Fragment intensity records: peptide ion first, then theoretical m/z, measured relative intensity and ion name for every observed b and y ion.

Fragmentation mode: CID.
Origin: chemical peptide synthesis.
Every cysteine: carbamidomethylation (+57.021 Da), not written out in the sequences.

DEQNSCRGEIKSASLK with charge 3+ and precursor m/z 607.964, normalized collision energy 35
245.077 ... 11 [b(2)+]
253.153 ... 1 [y(5)++]
260.197 ... 2 [y(2)+]
317.200 ... 4 [y(6)++]
347.229 ... 2 [y(3)+]
373.135 ... 5 [b(3)+]
373.742 ... 30 [y(7)++]
418.266 ... 4 [y(4)+]
438.263 ... 1 [y(8)++]
445.675 ... 1 [b(7)++]
466.774 ... 3 [y(9)++]
474.185 ... 1 [b(8)++]
487.178 ... 17 [b(4)+]
505.298 ... 31 [y(5)+]
538.707 ... 10 [b(9)++]
544.825 ... 9 [y(10)++]
574.210 ... 6 [b(5)+]
624.840 ... 16 [y(11)++]
633.393 ... 22 [y(6)+]
659.296 ... 11 [b(11)++]
668.356 ... 45 [y(12)++]
702.812 ... 3 [b(12)++]
725.378 ... 100 [y(13)++]
734.241 ... 3 [b(6)+]
738.331 ... 5 [b(13)++]
746.477 ... 15 [y(7)+]
781.847 ... 30 [b(14)++]
789.407 ... 98 [y(14)++]
838.389 ... 19 [b(15)++]
875.520 ... 2 [y(8)+]
890.342 ... 2 [b(7)+]
932.541 ... 4 [y(9)+]
947.364 ... 2 [b(8)+]
1076.406 ... 21 [b(9)+]
1189.490 ... 20 [b(10)+]
1248.673 ... 1 [y(11)+]
1317.585 ... 1 [b(11)+]

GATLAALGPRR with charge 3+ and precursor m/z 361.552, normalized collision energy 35
129.066 ... 3 [b(2)+]
166.114 ... 1 [y(2)++]
175.119 ... 1 [y(1)+]
214.640 ... 1 [y(3)++]
230.114 ... 2 [b(3)+]
243.151 ... 3 [y(4)++]
299.693 ... 2 [y(5)++]
331.220 ... 1 [y(2)+]
335.211 ... 11 [y(6)++]
343.198 ... 3 [b(4)+]
370.730 ... 100 [y(7)++]
414.235 ... 1 [b(5)+]
427.272 ... 62 [y(8)++]
454.769 ... 1 [b(10)++]
477.796 ... 29 [y(9)++]
485.272 ... 1 [b(6)+]
485.294 ... 1 [y(4)+]
513.314 ... 1 [y(10)++]
598.356 ... 1 [b(7)+]
598.378 ... 1 [y(5)+]
655.377 ... 1 [b(8)+]

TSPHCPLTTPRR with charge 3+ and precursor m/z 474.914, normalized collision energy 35
166.114 ... 1 [y(2)++]
175.119 ... 1 [y(1)+]
189.087 ... 5 [b(2)+]
212.103 ... 1 [b(4)++]
214.640 ... 1 [y(3)++]
265.164 ... 1 [y(4)++]
286.140 ... 1 [b(3)+]
340.645 ... 1 [b(6)++]
420.756 ... 6 [y(7)++]
423.199 ... 2 [b(4)+]
428.273 ... 2 [y(3)+]
498.234 ... 1 [b(9)++]
500.771 ... 27 [y(8)++]
569.301 ... 12 [y(9)++]
583.229 ... 1 [b(5)+]
617.827 ... 100 [y(10)++]
624.811 ... 1 [b(11)++]
630.368 ... 1 [y(5)+]
661.343 ... 1 [y(11)++]
680.282 ... 1 [b(6)+]
743.452 ... 1 [y(6)+]
793.366 ... 1 [b(7)+]
840.505 ... 1 [y(7)+]
894.414 ... 1 [b(8)+]
995.461 ... 1 [b(9)+]
1000.536 ... 1 [y(8)+]